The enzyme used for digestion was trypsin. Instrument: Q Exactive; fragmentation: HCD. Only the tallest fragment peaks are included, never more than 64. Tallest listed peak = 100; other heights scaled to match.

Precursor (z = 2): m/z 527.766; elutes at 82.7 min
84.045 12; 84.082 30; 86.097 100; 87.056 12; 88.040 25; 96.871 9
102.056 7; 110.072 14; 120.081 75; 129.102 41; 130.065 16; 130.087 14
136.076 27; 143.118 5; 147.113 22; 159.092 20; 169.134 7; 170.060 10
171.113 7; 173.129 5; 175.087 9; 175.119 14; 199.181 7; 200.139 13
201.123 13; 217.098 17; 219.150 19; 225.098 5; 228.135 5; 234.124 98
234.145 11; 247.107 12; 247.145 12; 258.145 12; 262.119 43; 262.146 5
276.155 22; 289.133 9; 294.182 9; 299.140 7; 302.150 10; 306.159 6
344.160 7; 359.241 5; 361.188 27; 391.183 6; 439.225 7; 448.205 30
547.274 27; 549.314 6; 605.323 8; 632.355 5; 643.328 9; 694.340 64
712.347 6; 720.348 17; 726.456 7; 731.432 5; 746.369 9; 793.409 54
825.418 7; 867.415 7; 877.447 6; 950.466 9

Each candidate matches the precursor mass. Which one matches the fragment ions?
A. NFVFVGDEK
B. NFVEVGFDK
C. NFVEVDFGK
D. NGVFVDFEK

Choice A, NFVFVGDEK. Looking at matched b and y ions, we get 9 for A, 5 for B, 5 for C and 2 for D.

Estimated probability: 99%
Labelled peaks: 147.113 (y1), 276.155 (y2), 391.183 (y3), 448.205 (y4), 547.274 (y5), 694.340 (y6), 793.409 (y7), 262.119 (b2), 361.188 (b3), 129.102 (y1-H2O), 130.087 (y1-NH3), 258.145 (y2-H2O), 344.160 (b3-NH3), 87.056 (a1), 234.124 (a2), 219.150 (internal FV-CO), 247.145 (internal FV), 84.045 (Imm-E-H2O), 84.082 (Imm-K-NH3), 88.040 (Imm-D), 102.056 (Imm-E), 120.081 (Imm-F)